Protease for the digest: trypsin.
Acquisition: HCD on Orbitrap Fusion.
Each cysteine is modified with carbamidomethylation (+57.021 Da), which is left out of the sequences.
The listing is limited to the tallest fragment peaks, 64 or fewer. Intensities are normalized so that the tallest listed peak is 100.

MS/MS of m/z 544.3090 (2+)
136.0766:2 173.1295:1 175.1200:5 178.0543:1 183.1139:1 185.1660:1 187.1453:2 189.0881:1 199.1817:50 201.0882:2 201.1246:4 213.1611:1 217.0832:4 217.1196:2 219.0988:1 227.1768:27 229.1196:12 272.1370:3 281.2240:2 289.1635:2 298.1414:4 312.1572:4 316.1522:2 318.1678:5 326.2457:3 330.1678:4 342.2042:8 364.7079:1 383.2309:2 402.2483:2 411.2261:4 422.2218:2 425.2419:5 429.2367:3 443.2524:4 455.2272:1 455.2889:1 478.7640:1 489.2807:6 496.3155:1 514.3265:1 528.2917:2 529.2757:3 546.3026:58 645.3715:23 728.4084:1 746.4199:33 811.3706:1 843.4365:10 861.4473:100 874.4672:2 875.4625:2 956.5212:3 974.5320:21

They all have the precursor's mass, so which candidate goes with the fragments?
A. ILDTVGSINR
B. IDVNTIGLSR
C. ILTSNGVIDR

Selected: A, ILDTVGSINR.

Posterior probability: 99%
Identified fragments:
m/z 861.4473: y8+
m/z 546.3026: y5+
m/z 199.1817: a2+
m/z 746.4199: y7+
m/z 227.1768: b2+
m/z 645.3715: y6+
m/z 974.5320: y9+
m/z 229.1196: internal-LD
m/z 843.4365: y8-H2O+
m/z 342.2042: b3+
m/z 489.2807: y4+
m/z 425.2419: b4-H2O+
m/z 175.1200: y1+
m/z 201.1246: internal-TV
m/z 312.1572: internal-LDT-H2O
m/z 217.0832: internal-DT
m/z 443.2524: b4+
m/z 330.1678: internal-LDT
m/z 298.1414: internal-DTV-H2O
m/z 429.2367: internal-LDTV
m/z 956.5212: y9-H2O+
m/z 272.1370: y2-NH3+
m/z 529.2757: y5-NH3+
m/z 289.1635: y2+
m/z 402.2483: y3+
m/z 528.2917: y5-H2O+
m/z 316.1522: internal-DTV
m/z 422.2218: y8-H2O++
m/z 173.1295: internal-TV-CO
m/z 183.1139: internal-TV-H2O
m/z 478.7640: y9-H2O++
m/z 728.4084: y7-H2O+
m/z 189.0881: internal-DT-CO
m/z 364.7079: y7-H2O++